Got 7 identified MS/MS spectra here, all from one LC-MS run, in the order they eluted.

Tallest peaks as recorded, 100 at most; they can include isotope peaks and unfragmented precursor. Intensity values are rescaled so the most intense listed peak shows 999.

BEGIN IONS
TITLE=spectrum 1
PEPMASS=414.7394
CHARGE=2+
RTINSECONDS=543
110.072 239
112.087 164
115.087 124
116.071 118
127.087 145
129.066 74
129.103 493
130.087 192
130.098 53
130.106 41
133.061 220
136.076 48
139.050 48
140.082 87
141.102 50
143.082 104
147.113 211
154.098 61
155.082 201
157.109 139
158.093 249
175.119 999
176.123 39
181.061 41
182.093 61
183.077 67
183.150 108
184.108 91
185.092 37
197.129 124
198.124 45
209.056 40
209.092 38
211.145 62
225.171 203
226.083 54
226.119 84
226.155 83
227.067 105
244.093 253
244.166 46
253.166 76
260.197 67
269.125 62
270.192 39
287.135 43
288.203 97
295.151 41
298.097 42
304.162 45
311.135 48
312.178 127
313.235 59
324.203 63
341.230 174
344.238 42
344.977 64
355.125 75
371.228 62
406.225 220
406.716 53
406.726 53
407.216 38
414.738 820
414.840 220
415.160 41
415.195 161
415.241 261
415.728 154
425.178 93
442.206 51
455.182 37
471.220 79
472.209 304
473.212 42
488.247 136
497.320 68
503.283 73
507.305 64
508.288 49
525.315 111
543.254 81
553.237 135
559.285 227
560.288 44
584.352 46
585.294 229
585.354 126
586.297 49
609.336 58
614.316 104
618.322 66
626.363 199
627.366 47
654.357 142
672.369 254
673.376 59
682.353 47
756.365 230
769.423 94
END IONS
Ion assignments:
175.12: y1 +R
304.16: y2 +E
488.25: y4 +PS
559.29: y5 +A
672.37: y6 +L
270.19: b2 +RL
341.23: b3 +A
525.32: b5 +PS
654.36: b6 +E
157.11: y1-H2O
158.09: y1-NH3
287.14: y2-NH3
471.22: y4-NH3
253.17: b2-NH3
324.20: b3-NH3
507.31: b5-H2O
508.29: b5-NH3
313.24: a3
497.32: a5
626.36: a6
406.23: precursor-NH3++
414.74: precursor++
112.09: imm(R-NH3)
176.12: y1 isotope
406.73: precursor-NH3++ isotope
560.29: y5 isotope
627.37: a6 isotope
673.38: y6 isotope
Leading candidate: RLAPSER, firm, 99%
Elemental formula: C34H61N13O11 | Calculated monoisotopic mass: 827.4613 Da | Backbone bonds with an ion: 5 of 6 | Order not fixed by the main ion series: P4-S5

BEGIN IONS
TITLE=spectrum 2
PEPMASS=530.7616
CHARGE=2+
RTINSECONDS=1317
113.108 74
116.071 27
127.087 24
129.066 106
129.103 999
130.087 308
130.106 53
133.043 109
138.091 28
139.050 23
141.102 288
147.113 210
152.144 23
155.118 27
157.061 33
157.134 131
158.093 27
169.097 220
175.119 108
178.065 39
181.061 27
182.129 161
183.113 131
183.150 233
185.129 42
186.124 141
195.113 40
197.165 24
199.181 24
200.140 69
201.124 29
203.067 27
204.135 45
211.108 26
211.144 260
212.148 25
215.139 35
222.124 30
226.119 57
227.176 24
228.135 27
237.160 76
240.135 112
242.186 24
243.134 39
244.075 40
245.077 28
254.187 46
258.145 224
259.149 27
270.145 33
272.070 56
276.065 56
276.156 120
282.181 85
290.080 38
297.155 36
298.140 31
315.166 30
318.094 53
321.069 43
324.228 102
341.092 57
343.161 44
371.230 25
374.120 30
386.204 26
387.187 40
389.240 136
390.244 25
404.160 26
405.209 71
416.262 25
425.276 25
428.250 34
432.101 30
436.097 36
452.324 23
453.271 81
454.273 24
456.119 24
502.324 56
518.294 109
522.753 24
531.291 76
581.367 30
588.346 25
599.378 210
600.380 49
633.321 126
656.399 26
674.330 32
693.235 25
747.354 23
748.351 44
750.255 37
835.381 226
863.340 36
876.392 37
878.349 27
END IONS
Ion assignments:
147.11: y1 +K
276.16: y2 +E
747.35: y6
876.39: y7 +E
185.13: b2 +AL
129.10: y1-H2O
130.09: y1-NH3
258.15: y2-H2O
386.20: y3-H2O
387.19: y3-NH3
157.13: a2
130.11: y1-H2O isotope
259.15: y2-H2O isotope
Leading candidate: ALEDEVQEK, firm, 98%
Elemental formula: C44H73N11O19 | Calculated monoisotopic mass: 1059.5084 Da | Backbone bonds with an ion: 4 of 8 | Order not fixed by the main ion series: A1-L2, D4-Q7
Likely co-fragmented peptide: QVSDDLTER (2+, m/z 531.76): y1 175.12, b2 228.14, b3 315.17, y3 405.21, y4 518.29, y5 633.32, y6 748.35, y7 835.38

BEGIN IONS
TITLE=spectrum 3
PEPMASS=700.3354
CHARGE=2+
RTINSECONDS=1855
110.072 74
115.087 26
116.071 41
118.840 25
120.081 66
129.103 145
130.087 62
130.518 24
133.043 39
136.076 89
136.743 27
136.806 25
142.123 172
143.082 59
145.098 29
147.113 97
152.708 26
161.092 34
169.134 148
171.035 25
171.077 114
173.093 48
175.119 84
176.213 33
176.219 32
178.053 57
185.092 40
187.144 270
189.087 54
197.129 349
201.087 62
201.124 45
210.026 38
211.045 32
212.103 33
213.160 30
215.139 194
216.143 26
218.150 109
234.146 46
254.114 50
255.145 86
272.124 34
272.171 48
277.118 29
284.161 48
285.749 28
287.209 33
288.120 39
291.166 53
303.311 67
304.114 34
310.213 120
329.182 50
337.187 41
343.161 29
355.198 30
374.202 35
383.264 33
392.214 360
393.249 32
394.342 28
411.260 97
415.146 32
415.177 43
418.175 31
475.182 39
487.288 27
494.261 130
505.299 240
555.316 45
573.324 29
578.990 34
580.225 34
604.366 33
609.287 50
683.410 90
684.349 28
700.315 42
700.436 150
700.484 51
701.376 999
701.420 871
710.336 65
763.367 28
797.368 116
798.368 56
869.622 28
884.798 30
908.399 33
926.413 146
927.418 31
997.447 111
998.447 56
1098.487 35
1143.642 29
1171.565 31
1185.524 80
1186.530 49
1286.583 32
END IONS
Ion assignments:
147.11: y1 +K
218.15: y2 +A
494.26: y4 +FE
609.29: y5 +D
710.34: y6 +T
797.37: y7 +S
926.41: y8 +E
997.45: y9 +A
1098.49: y10 +T
1185.52: y11 +S
1286.58: y12 +T
215.14: b2 +IT
129.10: y1-H2O
130.09: y1-NH3
201.12: y2-NH3
329.18: y3-H2O
908.40: y8-H2O
197.13: b2-H2O
284.16: b3-H2O
187.14: a2
288.12: int AES
304.11: int STD
120.08: imm(F)
216.14: b2 isotope
798.37: y7 isotope
927.42: y8 isotope
998.45: y9 isotope
1186.53: y11 isotope
Leading candidate: ITSTAESTDFEAK, firm, 99%
Elemental formula: C59H94N14O25 | Calculated monoisotopic mass: 1398.6515 Da | Backbone bonds with an ion: 11 of 12 | Order not fixed by the main ion series: F10-E11

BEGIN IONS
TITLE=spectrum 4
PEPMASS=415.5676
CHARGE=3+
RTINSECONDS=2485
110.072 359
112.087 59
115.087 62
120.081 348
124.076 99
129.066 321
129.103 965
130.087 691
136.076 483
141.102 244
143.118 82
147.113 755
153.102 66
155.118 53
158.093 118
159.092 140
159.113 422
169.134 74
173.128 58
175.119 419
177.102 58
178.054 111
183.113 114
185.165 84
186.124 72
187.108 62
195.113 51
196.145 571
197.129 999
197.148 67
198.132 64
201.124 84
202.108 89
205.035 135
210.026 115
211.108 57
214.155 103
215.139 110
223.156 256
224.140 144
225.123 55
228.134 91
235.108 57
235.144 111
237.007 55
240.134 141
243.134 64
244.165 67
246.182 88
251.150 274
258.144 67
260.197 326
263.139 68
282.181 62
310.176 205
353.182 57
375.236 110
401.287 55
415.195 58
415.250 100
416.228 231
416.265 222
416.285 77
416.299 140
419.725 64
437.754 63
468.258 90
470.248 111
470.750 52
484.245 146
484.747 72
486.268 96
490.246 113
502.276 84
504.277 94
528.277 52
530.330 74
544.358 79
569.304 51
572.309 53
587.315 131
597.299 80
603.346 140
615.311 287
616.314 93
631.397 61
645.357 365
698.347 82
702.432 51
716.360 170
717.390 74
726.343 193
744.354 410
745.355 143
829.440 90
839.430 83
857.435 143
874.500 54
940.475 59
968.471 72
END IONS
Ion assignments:
147.11: y1 +K
260.20: y2 +I
874.50: y7
437.75: y7++
502.28: y8++ +E
129.10: y1-H2O
130.09: y1-NH3
224.14: b2-H2O
225.12: b2-NH3
353.18: b3-H2O
839.43: b7-NH3
419.73: b7-H2O++
968.47: b8-NH3
484.25: b8-H2O++
214.16: a2
112.09: imm(R-NH3)
484.75: b8-H2O++ isotope
Leading candidate: QIESLREEIK, good, 90%
Elemental formula: C53H93N15O19 | Calculated monoisotopic mass: 1243.6772 Da | Backbone bonds with an ion: 4 of 9 | Order not fixed by the main ion series: Q1-I2, S4-E8

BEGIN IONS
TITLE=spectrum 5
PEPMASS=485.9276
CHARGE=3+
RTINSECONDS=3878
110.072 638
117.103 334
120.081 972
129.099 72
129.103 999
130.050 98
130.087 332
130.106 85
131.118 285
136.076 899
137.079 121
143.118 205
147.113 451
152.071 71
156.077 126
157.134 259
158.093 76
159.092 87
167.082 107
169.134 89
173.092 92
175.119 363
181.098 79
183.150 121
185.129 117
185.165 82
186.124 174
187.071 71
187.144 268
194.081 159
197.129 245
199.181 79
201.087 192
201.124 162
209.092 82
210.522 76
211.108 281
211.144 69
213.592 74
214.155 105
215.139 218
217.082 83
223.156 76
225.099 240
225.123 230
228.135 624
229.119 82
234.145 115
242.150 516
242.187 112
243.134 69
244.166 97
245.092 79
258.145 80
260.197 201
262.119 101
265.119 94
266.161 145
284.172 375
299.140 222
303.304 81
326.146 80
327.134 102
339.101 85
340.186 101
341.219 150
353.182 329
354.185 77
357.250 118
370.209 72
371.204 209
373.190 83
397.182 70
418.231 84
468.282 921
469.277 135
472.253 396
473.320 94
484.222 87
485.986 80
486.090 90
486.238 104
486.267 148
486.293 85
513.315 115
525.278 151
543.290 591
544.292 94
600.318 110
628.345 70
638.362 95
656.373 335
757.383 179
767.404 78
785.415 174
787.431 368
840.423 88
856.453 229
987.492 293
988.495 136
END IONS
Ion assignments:
147.11: y1 +K
284.17: y2 +H
371.20: y3 +S
472.25: y4 +T
543.29: y5 +A
656.37: y6 +L
785.42: y7 +E
856.45: y8 +A
987.49: y9 +M
228.14: b2 +VQ
341.22: b3 +L
469.28: b4 +Q
600.32: b5 +M
129.10: y1-H2O
130.09: y1-NH3
266.16: y2-H2O
525.28: y5-H2O
638.36: y6-H2O
767.40: y7-H2O
211.11: b2-NH3
326.15: int TSH
370.21: int QLQ
373.19: int LQM
397.18: int ATSH
110.07: imm(H)
130.11: y1-H2O isotope
544.29: y5 isotope
988.50: y9 isotope
Leading candidate: VQLQMAELATSHK, firm, 99%
Elemental formula: C62H106N18O20S | Calculated monoisotopic mass: 1454.7551 Da | Backbone bonds with an ion: 11 of 12 | Order not fixed by the main ion series: V1-Q2

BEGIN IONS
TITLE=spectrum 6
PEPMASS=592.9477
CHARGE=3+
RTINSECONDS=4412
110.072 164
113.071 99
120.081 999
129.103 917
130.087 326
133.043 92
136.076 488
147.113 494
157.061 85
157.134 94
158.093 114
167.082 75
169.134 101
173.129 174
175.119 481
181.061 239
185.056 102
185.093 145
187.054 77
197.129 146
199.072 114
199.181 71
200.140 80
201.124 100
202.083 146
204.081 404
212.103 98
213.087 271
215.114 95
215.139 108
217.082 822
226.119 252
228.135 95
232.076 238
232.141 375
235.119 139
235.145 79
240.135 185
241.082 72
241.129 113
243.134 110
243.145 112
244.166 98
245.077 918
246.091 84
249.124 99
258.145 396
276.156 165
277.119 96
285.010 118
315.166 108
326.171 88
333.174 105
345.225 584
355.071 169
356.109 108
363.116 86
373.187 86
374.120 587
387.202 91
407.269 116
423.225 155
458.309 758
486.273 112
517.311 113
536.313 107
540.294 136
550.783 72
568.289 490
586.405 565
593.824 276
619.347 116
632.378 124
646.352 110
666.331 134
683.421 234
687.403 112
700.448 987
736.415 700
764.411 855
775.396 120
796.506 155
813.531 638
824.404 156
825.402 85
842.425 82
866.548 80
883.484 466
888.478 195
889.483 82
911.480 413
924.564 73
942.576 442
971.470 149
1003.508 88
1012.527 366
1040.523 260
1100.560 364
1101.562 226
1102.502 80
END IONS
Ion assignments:
175.12: y1 +R
517.31: y4 +VKD
646.35: y5 +E
775.40: y6 +E
888.48: y7 +I
1003.51: y8 +D
1100.56: y9 +P
550.78: y9++
232.08: b2 +C(cam)A
363.12: b3 +M
158.09: y1-NH3
315.17: y5-NH3++
133.04: a1
204.08: a2
889.48: y7 isotope
1101.56: y9 isotope
Leading candidate: C(cam)AMNSLPDIEEVKDR, good, 90%
Elemental formula: C72H121N21O27S2 | Calculated monoisotopic mass: 1775.8182 Da | Backbone bonds with an ion: 9 of 14 | Order not fixed by the main ion series: C1-A2, N4-L6, V12-D14

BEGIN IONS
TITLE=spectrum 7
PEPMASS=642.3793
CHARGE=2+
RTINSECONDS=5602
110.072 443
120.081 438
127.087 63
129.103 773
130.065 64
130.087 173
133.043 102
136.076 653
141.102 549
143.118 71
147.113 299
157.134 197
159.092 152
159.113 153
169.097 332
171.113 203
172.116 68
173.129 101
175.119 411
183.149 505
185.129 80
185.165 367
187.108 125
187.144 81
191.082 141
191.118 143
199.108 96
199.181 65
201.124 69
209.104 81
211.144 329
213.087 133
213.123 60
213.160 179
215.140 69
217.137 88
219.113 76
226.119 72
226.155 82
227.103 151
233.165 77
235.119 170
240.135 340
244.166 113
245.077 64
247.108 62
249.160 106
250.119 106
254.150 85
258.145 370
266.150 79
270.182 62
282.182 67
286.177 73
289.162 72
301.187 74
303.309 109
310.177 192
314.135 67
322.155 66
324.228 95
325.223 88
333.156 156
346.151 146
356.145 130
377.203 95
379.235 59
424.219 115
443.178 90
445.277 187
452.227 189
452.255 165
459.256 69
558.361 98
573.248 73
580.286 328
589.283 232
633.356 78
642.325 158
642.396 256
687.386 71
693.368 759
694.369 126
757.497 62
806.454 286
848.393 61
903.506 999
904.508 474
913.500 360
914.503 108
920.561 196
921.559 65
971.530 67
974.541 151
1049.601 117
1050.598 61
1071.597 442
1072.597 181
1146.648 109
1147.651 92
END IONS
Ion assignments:
175.12: y1 +R
289.16: y3 +GG
452.23: y4 +Y
580.29: y5 +Q
693.37: y6 +L
806.45: y7 +I
903.51: y8 +P
452.26: y8++
974.54: y9 +A
1071.60: y10 +P
213.16: b2 +VL
185.17: a2
266.15: int PAP
282.18: int LPA
324.23: int PIL
379.24: int LPAP
136.08: imm(Y)
694.37: y6 isotope
904.51: y8 isotope
1072.60: y10 isotope
Leading candidate: VLPAPILQYGGR, firm, 99%
Elemental formula: C60H98N16O15 | Calculated monoisotopic mass: 1282.7398 Da | Backbone bonds with an ion: 9 of 11 | Order not fixed by the main ion series: V1-L2

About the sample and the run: Derived from Mus musculus. Peptides were generated by digestion with trypsin. MS/MS on Q Exactive HF, fragmentation by HCD.